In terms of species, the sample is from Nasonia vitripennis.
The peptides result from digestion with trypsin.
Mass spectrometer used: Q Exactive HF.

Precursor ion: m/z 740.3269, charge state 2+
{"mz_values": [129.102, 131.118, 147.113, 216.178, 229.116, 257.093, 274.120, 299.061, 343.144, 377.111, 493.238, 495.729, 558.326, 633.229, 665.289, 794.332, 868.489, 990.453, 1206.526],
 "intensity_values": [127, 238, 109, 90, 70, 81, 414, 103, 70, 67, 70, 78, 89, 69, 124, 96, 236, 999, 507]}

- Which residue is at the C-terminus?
  Lysine, written K.

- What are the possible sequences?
  IC(+57.02)SEPVEGDTNMK
Estimated probability: 99%

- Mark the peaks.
  147.113 is y1; 493.238 is y4; 665.289 is y6; 794.332 is y7; 990.453 is y9; 495.729 is y9 2+; 1206.526 is y11; 274.120 is b2; 129.102 is y1-H2O; 343.144 is b3-H2O; 229.116 is internal VE; 377.111 is internal C(+57.02)SE

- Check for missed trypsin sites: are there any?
  Zero.

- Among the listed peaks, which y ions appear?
  y1, y4, y6, y7, y9 and y11.

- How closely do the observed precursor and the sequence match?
  The calculated m/z equals 740.3263; accordingly, the error equals +0.8 ppm.